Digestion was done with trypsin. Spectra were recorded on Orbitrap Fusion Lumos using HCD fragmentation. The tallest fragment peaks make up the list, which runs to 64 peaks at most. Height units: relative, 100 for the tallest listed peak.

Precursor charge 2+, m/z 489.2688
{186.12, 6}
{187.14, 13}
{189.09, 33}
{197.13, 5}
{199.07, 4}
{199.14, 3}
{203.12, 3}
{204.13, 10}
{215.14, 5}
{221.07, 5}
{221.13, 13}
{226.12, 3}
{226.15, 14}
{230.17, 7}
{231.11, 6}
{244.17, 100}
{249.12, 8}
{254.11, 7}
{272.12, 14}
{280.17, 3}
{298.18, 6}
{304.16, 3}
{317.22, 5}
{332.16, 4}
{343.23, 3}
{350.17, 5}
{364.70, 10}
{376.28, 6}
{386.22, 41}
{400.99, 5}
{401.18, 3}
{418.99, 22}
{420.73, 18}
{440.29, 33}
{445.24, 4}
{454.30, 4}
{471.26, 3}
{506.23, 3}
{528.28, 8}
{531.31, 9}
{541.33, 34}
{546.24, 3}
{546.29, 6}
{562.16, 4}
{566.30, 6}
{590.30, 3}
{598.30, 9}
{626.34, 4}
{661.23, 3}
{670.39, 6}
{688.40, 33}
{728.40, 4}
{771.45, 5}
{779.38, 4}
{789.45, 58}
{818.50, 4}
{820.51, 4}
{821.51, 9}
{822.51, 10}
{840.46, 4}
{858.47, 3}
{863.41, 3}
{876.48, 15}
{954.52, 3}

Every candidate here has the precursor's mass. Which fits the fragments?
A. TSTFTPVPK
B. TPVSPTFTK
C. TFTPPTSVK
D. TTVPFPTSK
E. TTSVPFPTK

It's A: TSTFTPVPK. b and y ion matches: 8 for A, 2 for B, 4 for C, 2 for D and 2 for E.

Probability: 99%
What each peak is:
244.17,y2
343.23,y3
440.29,y4
541.33,y5
688.40,y6
789.45,y7
876.48,y8
189.09,b2
226.15,y2-H2O
670.39,y6-H2O
771.45,y7-H2O
386.22,y7-H2O++
858.47,y8-H2O
272.12,b3-H2O
197.13,int(PV)
221.13,int(TF-CO)
231.11,int(TF-H2O)
249.12,int(TF)
280.17,int(TPV-H2O)
298.18,int(TPV)
332.16,int(TFT-H2O)
350.17,int(TFT)
445.24,int(FTPV)